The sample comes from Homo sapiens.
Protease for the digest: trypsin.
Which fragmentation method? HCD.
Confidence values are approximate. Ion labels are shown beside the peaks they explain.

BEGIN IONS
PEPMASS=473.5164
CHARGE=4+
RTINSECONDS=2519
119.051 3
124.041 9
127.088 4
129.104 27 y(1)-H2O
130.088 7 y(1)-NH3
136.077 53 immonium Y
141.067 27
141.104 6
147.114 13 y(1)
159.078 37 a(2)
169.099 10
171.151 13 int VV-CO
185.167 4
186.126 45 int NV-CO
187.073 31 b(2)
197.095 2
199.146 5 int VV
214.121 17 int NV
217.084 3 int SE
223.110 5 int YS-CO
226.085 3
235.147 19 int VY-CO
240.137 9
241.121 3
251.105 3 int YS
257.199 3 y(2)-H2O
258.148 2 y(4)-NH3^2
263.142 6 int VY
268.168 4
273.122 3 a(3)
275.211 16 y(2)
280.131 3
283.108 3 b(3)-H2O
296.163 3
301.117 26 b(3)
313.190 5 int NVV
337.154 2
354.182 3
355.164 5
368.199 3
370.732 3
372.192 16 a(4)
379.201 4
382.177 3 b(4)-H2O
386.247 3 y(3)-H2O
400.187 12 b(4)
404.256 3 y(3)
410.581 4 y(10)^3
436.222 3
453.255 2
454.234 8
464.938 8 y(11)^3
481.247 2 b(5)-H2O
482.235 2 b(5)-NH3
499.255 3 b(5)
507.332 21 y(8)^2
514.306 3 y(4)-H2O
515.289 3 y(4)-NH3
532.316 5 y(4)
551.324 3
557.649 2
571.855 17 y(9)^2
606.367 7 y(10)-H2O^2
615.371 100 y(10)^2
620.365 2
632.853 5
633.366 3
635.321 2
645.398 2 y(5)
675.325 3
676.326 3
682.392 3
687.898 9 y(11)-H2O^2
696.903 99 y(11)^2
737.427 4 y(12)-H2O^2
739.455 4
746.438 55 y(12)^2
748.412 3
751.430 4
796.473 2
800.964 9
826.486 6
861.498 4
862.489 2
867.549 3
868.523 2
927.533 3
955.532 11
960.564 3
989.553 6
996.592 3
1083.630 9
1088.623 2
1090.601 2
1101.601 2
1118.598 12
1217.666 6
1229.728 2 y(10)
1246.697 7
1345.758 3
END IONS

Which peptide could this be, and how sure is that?
GENVVYSEVRIIQEKK
Estimated probability: 0.99
Other candidates: n/a

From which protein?
Fc receptor-like protein 5 (FCRL5, Q96RD9), residues 919 to 934.

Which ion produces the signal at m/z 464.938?
m/z 464.938 is due to y(11)^3, that is, the last 11 residues (YSEVRIIQEKK), charge 3+.